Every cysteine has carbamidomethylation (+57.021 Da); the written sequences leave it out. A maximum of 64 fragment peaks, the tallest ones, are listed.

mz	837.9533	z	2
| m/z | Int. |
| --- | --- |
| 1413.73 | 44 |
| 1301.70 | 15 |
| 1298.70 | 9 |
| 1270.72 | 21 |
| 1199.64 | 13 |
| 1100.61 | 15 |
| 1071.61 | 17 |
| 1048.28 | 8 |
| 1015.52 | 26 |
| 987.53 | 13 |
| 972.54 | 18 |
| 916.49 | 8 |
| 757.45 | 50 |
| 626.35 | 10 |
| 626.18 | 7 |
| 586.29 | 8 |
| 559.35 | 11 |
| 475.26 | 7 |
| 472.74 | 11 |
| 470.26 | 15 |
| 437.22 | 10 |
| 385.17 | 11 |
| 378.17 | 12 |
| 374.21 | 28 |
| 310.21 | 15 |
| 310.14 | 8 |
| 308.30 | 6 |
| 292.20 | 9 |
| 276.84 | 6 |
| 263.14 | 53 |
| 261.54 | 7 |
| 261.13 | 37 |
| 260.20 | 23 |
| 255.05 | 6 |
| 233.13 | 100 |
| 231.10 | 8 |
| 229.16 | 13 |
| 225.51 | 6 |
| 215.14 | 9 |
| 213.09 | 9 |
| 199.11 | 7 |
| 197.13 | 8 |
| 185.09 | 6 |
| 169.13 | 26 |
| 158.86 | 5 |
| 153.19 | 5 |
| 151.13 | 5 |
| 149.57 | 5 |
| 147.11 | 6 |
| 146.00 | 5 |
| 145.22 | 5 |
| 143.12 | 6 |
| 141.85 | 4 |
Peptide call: M[Oxidation]ILTEVSQPTEGIKL
Posterior probability: 99%
Calculated mass: 1673.8910 Da
Precursor error: +0.6 ppm
Matched intensity: 53%
Cleavages seen: 9 of 14
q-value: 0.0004
Source protein: Methylosome subunit pICln (icln-1, G5EG22)
Position in protein: 1-15
Precursor neutral mass: 1673.892 Da
Ion assignments:
* 233.13 = a2
* 757.45 = y7
* 261.13 = b2
* 374.21 = b3
* 1015.52 = b9
* 260.20 = y2
* 972.54 = y9
* 1071.61 = y10
* 1301.70 = y12
* 310.21 = b3-CH4SO
* 385.17 = internal PTEG
* 559.35 = y5
* 626.35 = internal PTEGIK
* 213.09 = internal TE-H2O
* 215.14 = internal LT
* 231.10 = internal TE
* 586.29 = b5-H2O
* 197.13 = b2-CH4SO
* 199.11 = internal PT
* 475.26 = b4

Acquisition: The origin of the sample is Caenorhabditis elegans. The study asks whether the disordered C-terminal domain of the synaptonemal complex protein SYP-4 carries phosphorylation sites that regulate meiotic crossovers in C. elegans. HA-tagged SYP-4 was immunoprecipitated from meiotic nuclei of synchronised young adults (three biological replicates; two trypsin-digested, one chymotrypsin-digested) and analysed for phosphosites. There are no treatment or genotype comparisons. Sample conditions: strain: syp-4::ha(ie29); gfp::cosa-1(meIs8); genotype: HA-tagged SYP-4, GFP-tagged COSA-1; material: meiotic nuclei from germline; time: young adult (48 hours after L1); medium: peptone-enriched nematode growth medium with E. coli OP50; treatment: bait: anti-HA antibody (SYP-4::HA); extract: anti-HA immunoprecipitation, in-gel digestion. The digesting enzyme was chymotrypsin.